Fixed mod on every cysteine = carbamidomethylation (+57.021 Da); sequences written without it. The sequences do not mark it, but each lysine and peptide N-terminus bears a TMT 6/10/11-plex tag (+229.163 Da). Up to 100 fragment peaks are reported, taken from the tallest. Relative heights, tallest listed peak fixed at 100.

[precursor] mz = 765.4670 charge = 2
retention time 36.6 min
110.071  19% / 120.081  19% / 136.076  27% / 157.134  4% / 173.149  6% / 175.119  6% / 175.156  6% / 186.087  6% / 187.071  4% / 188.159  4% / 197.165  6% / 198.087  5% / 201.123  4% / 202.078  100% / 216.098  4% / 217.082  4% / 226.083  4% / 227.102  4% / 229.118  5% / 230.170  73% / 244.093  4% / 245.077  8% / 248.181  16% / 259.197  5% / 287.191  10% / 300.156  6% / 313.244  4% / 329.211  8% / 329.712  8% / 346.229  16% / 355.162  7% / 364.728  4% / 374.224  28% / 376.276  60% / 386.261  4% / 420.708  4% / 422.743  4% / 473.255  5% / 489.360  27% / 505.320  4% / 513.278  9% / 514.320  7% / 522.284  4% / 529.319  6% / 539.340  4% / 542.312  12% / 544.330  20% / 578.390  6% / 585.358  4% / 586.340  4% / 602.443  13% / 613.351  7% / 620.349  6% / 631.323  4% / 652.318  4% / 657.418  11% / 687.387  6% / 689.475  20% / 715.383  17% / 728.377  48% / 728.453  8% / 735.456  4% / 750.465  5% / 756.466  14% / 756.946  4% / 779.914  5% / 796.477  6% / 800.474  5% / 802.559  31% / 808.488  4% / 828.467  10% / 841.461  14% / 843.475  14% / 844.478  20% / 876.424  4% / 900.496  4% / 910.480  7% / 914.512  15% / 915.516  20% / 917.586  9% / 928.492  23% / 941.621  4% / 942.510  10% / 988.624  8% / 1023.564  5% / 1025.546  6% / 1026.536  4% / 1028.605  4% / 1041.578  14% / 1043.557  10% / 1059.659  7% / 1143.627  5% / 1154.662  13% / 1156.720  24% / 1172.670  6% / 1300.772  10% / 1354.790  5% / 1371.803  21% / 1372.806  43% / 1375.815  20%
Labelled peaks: cleaved tag (230.170), a1 (259.197), b1 (287.191), int. ADL (300.156), a2 (346.229), int. PAAD (355.162), b2 (374.224), y1 (376.276), y2 (489.360), a4 (514.320), b4 (542.312), a5 (585.358), y3 (602.443), b5 (613.351), y4 (689.475), b6 (728.377), parent-H2O 2+ (756.466), y5 (802.559), b7 (841.461), a8 (900.496), b8-H2O (910.480), y6 (917.586), b8 (928.492), y7 (988.624), b9-H2O (1023.564), b9 (1041.578), y8 (1059.659), b10 (1154.662), y9 (1156.720)
Match: GSPAADLSILK [high, 99%]
Mods: only the fixed ones
Molecular formula: C63[13C]8H122N14[15N]2O20
Monoisotopic mass: 1528.9230 Da
Precursor mass error: -2.3 ppm
Explained intensity: 43%
Bonds covered: 10 of 10
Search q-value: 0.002
Residues the ladder does not order: none

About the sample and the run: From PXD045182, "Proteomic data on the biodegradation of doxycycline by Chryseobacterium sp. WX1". Sample origin: Chryseobacterium sp. P567. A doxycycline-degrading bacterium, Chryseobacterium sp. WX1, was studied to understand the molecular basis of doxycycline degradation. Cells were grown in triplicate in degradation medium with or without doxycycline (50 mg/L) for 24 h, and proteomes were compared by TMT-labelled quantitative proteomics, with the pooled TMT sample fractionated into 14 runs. Peptides were produced with trypsin as the protease. Data were collected with HCD fragmentation on Orbitrap Exploris 480.